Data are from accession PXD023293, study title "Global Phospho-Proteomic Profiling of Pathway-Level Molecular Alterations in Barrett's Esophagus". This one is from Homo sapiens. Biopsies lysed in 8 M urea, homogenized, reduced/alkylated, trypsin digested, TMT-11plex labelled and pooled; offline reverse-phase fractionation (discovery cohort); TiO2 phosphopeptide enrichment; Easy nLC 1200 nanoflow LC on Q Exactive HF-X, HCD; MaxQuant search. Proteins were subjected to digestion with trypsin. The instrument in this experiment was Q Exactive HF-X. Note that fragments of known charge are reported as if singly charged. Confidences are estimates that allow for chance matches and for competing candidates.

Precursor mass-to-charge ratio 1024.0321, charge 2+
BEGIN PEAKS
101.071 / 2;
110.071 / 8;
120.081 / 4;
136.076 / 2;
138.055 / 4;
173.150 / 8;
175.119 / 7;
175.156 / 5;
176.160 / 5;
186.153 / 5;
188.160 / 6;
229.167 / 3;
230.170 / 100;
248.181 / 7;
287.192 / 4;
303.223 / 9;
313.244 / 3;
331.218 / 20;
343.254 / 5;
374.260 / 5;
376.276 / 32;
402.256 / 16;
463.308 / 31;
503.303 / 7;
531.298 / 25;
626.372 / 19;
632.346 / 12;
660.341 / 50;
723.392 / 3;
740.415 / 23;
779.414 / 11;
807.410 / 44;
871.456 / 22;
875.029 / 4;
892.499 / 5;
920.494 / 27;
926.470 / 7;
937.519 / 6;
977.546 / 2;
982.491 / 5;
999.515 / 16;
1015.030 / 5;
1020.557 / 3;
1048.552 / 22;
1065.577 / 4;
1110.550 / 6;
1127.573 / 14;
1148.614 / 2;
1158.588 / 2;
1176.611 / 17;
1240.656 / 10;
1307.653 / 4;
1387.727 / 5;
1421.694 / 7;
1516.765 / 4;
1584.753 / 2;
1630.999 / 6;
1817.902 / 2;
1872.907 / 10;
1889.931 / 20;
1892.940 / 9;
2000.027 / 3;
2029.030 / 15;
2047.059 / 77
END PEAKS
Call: (+229.16)-TAEEFLQQMNYSK(+229.16)
Reliability: 0.99
PTMs: a TMT 6/10/11-plex tag on the N-terminus and a TMT 6/10/11-plex tag on K13
Mass error: -0.1 ppm
Bonds covered: 12 of 12
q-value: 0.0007
Observed mass: 2046.050 Da
Stretches of unproven order: none
Identified fragments:
101.071  Imm-Q
120.081  Imm-F
136.076  Imm-Y
230.170  intact tag
303.223  a1
331.218  b1
374.260  a2
376.276  y1
402.256  b2
463.308  y2
503.303  a3
531.298  b3
626.372  y3
632.346  a4
660.341  b4
723.392  y4-17
740.415  y4
779.414  a5
807.410  b5
871.456  y5
892.499  a6
920.494  b6
982.491  y6-17
999.515  y6
1015.030  precursor-18^2
1020.557  a7
1048.552  b7
1110.550  y7-17
1127.573  y7
1148.614  a8
1176.611  b8
1240.656  y8
1307.653  b9
1387.727  y9
1421.694  b10
1516.765  y10
1584.753  b11
2047.059  precursor